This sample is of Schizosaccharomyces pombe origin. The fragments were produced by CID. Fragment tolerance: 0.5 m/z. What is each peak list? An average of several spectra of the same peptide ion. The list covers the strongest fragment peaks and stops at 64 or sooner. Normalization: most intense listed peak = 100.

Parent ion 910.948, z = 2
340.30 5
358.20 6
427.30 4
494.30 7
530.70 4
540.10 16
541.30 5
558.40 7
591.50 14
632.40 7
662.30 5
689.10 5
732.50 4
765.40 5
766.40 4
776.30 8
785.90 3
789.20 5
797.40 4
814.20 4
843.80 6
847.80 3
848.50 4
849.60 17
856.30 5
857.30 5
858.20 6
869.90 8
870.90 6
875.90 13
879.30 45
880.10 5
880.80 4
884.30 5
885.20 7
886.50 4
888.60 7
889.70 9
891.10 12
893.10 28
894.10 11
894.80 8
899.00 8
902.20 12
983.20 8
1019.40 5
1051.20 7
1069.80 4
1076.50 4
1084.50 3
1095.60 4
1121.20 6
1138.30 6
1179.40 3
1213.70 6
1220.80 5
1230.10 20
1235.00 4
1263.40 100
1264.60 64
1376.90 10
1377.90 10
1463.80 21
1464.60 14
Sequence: M[Oxidation]PLSLPFNENAPEAFK (confidence 99%)
Formula: C83H125N19O25S
Monoisotopic mass: 1819.8815 Da
Bonds covered: 8 of 15
Protein match: Ubiquitin conjugation factor E4 (ufd2, Q9HE05)
Taxon: Schizosaccharomyces pombe
Fragment annotation: {"y4": 494.30, "y5": 591.50, "y6": 662.30, "y7": 776.30, "y11": 1263.40, "y11^2": 632.40, "y12": 1376.90, "y12^2": 689.10, "y13": 1463.80, "y13^2": 732.50, "y14^2": 789.20, "b3": 358.20, "b5": 558.40, "b3-18": 340.30, "b4-18": 427.30, "b11-17": 1213.70, "prec-18^2": 902.20, "y11+i": 1264.60, "y12+i": 1377.90}